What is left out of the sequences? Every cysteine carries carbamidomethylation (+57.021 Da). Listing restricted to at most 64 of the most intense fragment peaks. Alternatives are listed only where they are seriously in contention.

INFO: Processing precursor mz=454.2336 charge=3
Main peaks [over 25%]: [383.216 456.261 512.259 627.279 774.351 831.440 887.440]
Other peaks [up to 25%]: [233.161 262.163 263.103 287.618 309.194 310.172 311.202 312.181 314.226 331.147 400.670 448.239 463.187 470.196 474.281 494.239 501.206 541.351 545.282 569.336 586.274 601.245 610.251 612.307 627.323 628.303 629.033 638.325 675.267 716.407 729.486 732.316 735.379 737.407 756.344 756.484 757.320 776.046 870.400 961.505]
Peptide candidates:
1. QVVFIFDEAHR, probability 90%
Monoisotopic mass: 1359.6935 Da
Error: -10.7 ppm
Explained intensity: 73%
Backbone bonds with an ion: 6 of 10
Source protein: Type I restriction enzyme endonuclease subunit (Fjoh_4396, A5FBL4)
Taxon: Flavobacterium johnsoniae
Observed mass: 1359.679 Da
Identified fragments:
312.18  y2
383.22  y3
512.26  y4
627.28  y5
774.35  y6
887.44  y7
474.28  b4
494.24  y4-18
610.25  y5-17
756.34  y6-18
757.32  y6-17
870.40  y7-17
309.19  b3-18
310.17  b3-17
456.26  b4-18
569.34  b5-18
716.41  b6-18
831.44  b7-18
448.24  p-18^3
263.10  int FD
463.19  int FDEA

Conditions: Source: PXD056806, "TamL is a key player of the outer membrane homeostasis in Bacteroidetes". In terms of species, the sample is from Flavobacterium johnsoniae. Sample details: medium: CYE medium. Digestion enzyme: trypsin. Instrument used: timsTOF Pro.